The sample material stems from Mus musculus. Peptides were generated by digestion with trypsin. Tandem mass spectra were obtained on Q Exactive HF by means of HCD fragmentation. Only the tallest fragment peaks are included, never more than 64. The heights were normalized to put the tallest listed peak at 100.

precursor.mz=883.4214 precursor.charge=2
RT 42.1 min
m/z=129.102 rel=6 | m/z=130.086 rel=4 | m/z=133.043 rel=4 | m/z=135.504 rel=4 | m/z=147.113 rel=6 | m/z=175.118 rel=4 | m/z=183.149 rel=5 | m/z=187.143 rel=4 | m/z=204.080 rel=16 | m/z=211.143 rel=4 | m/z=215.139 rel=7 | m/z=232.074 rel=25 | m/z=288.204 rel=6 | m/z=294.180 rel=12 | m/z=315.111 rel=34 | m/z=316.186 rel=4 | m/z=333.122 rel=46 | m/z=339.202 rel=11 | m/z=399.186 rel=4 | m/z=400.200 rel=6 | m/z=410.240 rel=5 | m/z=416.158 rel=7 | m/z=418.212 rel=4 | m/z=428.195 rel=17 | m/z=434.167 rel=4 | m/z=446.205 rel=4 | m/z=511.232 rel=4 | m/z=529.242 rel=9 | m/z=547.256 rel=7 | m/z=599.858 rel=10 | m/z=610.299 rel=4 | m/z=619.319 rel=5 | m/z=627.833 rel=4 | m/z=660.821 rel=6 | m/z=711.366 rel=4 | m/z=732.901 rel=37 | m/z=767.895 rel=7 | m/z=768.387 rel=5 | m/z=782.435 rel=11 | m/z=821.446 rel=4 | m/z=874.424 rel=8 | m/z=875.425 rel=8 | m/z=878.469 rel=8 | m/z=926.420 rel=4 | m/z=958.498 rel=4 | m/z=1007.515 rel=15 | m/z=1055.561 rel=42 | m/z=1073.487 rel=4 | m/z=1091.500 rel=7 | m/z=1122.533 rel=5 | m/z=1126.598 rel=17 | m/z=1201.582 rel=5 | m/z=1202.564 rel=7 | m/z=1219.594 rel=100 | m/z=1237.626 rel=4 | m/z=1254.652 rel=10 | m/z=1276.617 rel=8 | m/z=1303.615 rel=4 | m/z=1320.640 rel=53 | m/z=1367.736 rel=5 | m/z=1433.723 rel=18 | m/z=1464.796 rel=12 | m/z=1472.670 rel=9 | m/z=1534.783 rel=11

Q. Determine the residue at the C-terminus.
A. Residue: lysine (K).

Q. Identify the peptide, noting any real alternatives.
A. C(+57.02)ATITPDEARVEEFK
Confidence in the match: 0.99

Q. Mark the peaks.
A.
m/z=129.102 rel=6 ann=y1-H2O | m/z=130.086 rel=4 ann=y1-NH3 | m/z=133.043 rel=4 ann=a1 | m/z=135.504 rel=4 ann=? | m/z=147.113 rel=6 ann=y1 | m/z=175.118 rel=4 ann=? | m/z=183.149 rel=5 ann=? | m/z=187.143 rel=4 ann=internal TI-CO | m/z=204.080 rel=16 ann=a2 | m/z=211.143 rel=4 ann=? | m/z=215.139 rel=7 ann=internal TI | m/z=232.074 rel=25 ann=b2 | m/z=288.204 rel=6 ann=? | m/z=294.180 rel=12 ann=y2 | m/z=315.111 rel=34 ann=b3-H2O | m/z=316.186 rel=4 ann=internal TIT | m/z=333.122 rel=46 ann=b3 | m/z=339.202 rel=11 ann=? | m/z=399.186 rel=4 ann=? | m/z=400.200 rel=6 ann=? | m/z=410.240 rel=5 ann=? | m/z=416.158 rel=7 ann=? | m/z=418.212 rel=4 ann=a4 | m/z=428.195 rel=17 ann=b4-H2O | m/z=434.167 rel=4 ann=? | m/z=446.205 rel=4 ann=b4 | m/z=511.232 rel=4 ann=? | m/z=529.242 rel=9 ann=b5-H2O | m/z=547.256 rel=7 ann=b5 | m/z=599.858 rel=10 ann=? | m/z=610.299 rel=4 ann=y10++ | m/z=619.319 rel=5 ann=? | m/z=627.833 rel=4 ann=? | m/z=660.821 rel=6 ann=y11++ | m/z=711.366 rel=4 ann=? | m/z=732.901 rel=37 ann=? | m/z=767.895 rel=7 ann=y13++ | m/z=768.387 rel=5 ann=? | m/z=782.435 rel=11 ann=? | m/z=821.446 rel=4 ann=? | m/z=874.424 rel=8 ann=precursor-H2O++ | m/z=875.425 rel=8 ann=? | m/z=878.469 rel=8 ann=y7 | m/z=926.420 rel=4 ann=? | m/z=958.498 rel=4 ann=? | m/z=1007.515 rel=15 ann=y8 | m/z=1055.561 rel=42 ann=? | m/z=1073.487 rel=4 ann=? | m/z=1091.500 rel=7 ann=? | m/z=1122.533 rel=5 ann=y9 | m/z=1126.598 rel=17 ann=? | m/z=1201.582 rel=5 ann=y10-H2O | m/z=1202.564 rel=7 ann=y10-NH3 | m/z=1219.594 rel=100 ann=y10 | m/z=1237.626 rel=4 ann=? | m/z=1254.652 rel=10 ann=? | m/z=1276.617 rel=8 ann=? | m/z=1303.615 rel=4 ann=y11-NH3 | m/z=1320.640 rel=53 ann=y11 | m/z=1367.736 rel=5 ann=? | m/z=1433.723 rel=18 ann=y12 | m/z=1464.796 rel=12 ann=? | m/z=1472.670 rel=9 ann=b13 | m/z=1534.783 rel=11 ann=y13
Another precursor seems to contribute: SDVPIQAPHFKEELR (2+, m/z 883.46): 175.118 y1, 288.204 y2, 399.186 b4, 711.366 b7, 821.446 y6, 1055.561 y8, 1126.598 y9, 1254.652 y10, 1367.736 y11, 1464.796 y12